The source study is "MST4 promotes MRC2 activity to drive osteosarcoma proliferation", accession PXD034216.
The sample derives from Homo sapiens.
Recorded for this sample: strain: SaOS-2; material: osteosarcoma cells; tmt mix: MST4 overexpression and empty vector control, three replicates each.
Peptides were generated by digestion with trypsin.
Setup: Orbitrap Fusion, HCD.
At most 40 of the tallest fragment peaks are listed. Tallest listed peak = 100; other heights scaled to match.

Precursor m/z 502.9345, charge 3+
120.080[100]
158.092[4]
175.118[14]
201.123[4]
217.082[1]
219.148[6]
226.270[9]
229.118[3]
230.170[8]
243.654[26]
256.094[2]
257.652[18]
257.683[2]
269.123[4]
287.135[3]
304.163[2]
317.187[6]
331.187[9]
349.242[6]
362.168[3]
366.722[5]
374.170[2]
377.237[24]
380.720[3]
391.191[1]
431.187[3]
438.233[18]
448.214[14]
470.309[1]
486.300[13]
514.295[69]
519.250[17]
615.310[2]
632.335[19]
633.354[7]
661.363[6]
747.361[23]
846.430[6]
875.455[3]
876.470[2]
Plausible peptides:
1. [+229.1629]-FHFVDLAGSER (99%)
Calculated monoisotopic mass: 1505.7830 Da
Mass error: -0.9 ppm
Share of listed intensity explained: 85%
Bonds covered: 10 of 10
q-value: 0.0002
Measured neutral mass: 1505.782 Da
Residues the ladder does not order: none
Peak annotations: y1 at 175.12, y2 at 304.16, y3 at 391.19, y4 at 448.21, y5 at 519.25, y6 at 632.34, y7 at 747.36, y8 at 846.43, b1 at 377.24, b2 at 514.30, b2 2+ at 257.65, b3 at 661.36, b3 2+ at 331.19, b4 2+ at 380.72, b5 at 875.46, b5 2+ at 438.23, y1-NH3 at 158.09, y2-NH3 at 287.14, y3-NH3 at 374.17, y4-NH3 at 431.19, y6-NH3 at 615.31, a1 at 349.24, a2 at 486.30, internal DL-CO at 201.12, internal SE at 217.08, internal DL at 229.12, internal FVD at 362.17, Imm-F at 120.08, intact tag at 230.17